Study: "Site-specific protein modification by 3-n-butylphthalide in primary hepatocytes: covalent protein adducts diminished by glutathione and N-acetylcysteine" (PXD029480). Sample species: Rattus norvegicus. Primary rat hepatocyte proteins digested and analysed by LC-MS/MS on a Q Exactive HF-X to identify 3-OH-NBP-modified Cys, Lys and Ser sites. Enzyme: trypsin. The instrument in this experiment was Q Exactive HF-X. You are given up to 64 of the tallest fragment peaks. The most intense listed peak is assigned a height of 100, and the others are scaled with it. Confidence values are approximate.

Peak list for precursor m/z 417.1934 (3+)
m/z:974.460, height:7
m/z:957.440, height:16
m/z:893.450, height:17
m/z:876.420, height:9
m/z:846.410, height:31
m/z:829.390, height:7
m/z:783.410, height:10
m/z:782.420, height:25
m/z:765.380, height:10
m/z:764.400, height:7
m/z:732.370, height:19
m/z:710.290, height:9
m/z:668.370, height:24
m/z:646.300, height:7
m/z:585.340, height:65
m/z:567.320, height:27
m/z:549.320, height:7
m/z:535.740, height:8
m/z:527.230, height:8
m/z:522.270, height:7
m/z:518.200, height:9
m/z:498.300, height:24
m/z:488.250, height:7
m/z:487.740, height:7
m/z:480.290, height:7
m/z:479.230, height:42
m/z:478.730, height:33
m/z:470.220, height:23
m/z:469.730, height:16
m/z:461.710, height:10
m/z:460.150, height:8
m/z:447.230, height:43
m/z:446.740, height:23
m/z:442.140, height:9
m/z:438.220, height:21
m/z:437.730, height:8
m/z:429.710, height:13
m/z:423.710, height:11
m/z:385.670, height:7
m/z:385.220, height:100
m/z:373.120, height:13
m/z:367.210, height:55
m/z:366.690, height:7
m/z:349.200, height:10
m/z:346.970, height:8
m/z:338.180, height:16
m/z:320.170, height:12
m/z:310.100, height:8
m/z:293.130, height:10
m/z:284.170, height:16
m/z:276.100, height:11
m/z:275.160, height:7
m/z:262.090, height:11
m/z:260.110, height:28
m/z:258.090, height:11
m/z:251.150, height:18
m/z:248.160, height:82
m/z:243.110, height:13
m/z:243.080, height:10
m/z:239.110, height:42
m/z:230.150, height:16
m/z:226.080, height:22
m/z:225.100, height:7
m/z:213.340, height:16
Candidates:
  SGMQNM[Oxidation]SIHTK (almost certain, 99%)
Modified residues: oxidation on M6 | Mass error: -0.6 ppm | Share of listed intensity explained: 58% | Bonds covered: 7 of 10 | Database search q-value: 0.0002 | Precursor neutral mass: 1248.558 Da | Specificity: one end was not made by the enzyme | Order taken from the database: S1-M3, T10-K11
Assignments: y2-H2O = 230.150; int. QN = 243.110; y2 = 248.160; int. IH = 251.150; b3-H2O = 258.090; b3 = 276.100; y5-H2O^2+ = 284.170; int. SIH-H2O = 320.170; int. SIH = 338.180; y6^2+ = 366.690; y3-H2O = 367.210; y3 = 385.220; y7^2+ = 423.710; y8-H2O^2+ = 478.730; y8-NH3^2+ = 479.230; y4-H2O = 480.290; y8^2+ = 487.740; y4 = 498.300; b5 = 518.200; y5-H2O = 567.320; y5 = 585.340; y6-CH4SO = 668.370; y6 = 732.370; y7-NH3 = 829.390; y7 = 846.410; y8-NH3 = 957.440; y8 = 974.460